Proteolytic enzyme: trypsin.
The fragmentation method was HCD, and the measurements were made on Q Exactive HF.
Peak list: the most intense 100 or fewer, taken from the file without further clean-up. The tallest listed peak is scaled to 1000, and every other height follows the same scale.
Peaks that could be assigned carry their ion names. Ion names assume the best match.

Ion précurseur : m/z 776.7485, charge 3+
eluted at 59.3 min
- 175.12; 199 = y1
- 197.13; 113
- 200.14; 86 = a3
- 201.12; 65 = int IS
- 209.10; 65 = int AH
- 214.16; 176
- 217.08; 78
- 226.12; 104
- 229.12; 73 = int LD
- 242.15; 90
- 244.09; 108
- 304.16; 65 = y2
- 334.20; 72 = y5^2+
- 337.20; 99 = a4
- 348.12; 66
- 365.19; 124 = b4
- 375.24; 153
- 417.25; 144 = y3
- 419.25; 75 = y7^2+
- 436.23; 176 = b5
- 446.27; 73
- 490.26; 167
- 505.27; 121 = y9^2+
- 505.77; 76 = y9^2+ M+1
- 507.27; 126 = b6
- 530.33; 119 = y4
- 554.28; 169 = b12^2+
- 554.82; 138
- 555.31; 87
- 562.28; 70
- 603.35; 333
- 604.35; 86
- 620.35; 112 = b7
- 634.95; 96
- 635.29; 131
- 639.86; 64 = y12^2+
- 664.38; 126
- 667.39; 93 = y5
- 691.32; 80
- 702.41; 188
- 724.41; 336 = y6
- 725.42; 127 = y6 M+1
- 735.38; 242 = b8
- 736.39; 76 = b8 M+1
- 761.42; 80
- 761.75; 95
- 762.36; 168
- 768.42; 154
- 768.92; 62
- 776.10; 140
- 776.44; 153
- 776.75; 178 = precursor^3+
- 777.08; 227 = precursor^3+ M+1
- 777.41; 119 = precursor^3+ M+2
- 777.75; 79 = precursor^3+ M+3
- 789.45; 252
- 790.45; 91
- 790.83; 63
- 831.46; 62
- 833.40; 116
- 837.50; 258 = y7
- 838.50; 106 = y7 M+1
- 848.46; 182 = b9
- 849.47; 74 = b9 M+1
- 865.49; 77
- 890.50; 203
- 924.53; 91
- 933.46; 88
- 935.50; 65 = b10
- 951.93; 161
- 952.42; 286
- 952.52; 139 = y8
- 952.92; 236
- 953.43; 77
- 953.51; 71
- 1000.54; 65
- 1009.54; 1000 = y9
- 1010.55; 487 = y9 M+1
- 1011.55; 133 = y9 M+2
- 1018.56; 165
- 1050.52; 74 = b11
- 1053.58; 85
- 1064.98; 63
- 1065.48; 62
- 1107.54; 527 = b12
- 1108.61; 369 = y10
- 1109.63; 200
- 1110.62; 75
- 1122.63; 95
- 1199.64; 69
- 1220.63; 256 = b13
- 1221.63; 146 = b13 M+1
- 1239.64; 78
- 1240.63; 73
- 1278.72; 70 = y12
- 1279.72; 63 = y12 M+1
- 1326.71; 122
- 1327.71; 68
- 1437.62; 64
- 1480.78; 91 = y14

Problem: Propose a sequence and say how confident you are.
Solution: GVAHAALDISDGLVGDLGHILER
Confidence: 99%
Other candidates: n/a

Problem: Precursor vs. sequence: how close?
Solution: From the calculated m/z, 776.7484, an error of +0.1 ppm follows.

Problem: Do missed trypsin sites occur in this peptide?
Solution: Zero missed sites.